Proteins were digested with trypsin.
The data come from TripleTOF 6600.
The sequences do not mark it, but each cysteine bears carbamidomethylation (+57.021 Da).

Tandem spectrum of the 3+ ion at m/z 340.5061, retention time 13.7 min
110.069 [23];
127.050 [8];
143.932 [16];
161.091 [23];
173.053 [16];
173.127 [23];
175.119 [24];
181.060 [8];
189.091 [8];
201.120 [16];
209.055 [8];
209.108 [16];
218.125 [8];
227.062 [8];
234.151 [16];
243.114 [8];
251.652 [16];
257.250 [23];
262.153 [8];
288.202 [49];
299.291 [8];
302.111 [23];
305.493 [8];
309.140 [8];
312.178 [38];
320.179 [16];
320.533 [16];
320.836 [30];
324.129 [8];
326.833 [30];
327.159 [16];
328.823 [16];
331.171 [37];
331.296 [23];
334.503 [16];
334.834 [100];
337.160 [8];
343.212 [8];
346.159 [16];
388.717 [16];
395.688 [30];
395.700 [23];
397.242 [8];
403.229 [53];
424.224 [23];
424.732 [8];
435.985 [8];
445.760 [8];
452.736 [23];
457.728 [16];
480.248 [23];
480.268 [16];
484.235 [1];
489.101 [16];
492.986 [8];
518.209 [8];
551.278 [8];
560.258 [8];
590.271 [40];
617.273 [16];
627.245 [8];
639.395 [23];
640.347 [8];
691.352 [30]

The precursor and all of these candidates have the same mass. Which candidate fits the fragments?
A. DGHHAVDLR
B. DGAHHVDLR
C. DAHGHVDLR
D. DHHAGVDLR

Best fit: B
b and y ions matched in the spectrum: 10 for A, 12 for B, 10 for C and 9 for D.

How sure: 99%
Identified fragments: 110.069: imm H, 173.053: b2, 175.119: y1, 251.652: y4++, 288.202: y2, 309.140: b6++, 320.179: y5++, 334.503: precursor-H2O+++, 334.834: precursor-NH3+++, 346.159: AHH internal, 388.717: y6++, 403.229: y3, 424.224: y7++, 424.732: y7++ isotope, 452.736: y8++, 518.209: b5, 617.273: b6